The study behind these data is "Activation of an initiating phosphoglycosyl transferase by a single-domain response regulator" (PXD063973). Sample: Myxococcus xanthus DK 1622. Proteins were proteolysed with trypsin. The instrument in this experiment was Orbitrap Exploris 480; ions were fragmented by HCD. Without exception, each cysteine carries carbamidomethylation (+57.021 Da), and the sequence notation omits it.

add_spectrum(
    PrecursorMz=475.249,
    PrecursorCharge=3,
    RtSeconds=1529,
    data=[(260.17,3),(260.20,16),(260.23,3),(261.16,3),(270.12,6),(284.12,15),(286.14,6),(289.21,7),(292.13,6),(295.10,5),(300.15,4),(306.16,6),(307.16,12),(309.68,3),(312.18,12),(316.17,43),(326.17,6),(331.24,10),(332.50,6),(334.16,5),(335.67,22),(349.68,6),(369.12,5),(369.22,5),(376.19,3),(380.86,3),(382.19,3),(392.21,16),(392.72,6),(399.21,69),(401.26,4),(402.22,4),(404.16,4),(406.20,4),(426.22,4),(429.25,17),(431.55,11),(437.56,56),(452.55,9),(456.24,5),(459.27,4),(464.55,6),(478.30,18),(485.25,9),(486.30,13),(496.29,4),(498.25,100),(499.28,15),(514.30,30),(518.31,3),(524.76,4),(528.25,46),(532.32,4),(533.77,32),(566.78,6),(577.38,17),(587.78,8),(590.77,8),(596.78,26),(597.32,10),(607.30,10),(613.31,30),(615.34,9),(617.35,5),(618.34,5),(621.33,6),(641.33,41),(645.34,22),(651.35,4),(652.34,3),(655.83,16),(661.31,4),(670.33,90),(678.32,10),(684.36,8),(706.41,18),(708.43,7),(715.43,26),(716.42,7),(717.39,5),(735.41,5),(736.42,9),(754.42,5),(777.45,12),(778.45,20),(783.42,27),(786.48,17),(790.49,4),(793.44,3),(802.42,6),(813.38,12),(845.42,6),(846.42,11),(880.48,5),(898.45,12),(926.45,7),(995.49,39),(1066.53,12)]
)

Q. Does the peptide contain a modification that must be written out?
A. No reportable modification.

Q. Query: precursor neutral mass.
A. (m/z − 1.00728) × 3 = 1422.725 Da.

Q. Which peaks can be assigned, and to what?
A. 498.25 -> y9^2+, 670.33 -> y6, 399.21 -> y3, 437.56 -> y12^3+, 528.25 -> PFAPD internal, 316.17 -> PFA internal, 641.33 -> b6, 995.49 -> y9, 533.77 -> y10^2+, 613.31 -> y5, 783.42 -> y7, 335.67 -> y6^2+, 429.25 -> b4, 392.21 -> y7^2+, 655.83 -> y12^2+, 284.12 -> APD internal, 307.16 -> y5^2+, 1066.53 -> y10, 312.18 -> y2, 898.45 -> y8, 607.30 -> y11^2+, 286.14 -> DIG internal, 326.17 -> PDI internal, 754.42 -> b7, 401.26 -> a4, 524.76 -> y10-H2O^2+, 382.19 -> y3-NH3

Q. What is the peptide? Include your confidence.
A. IPFAPDIGDVSHR
Confidence in the match: high
Probably co-isolated: KLASGGMAEVFLAK, 3+, precursor 474.60. Ions: 331.24 -> y3, 478.30 -> y4, 514.30 -> b6, 577.38 -> y5, 645.34 -> b7, 706.41 -> y6, 777.45 -> y7, 845.42 -> b9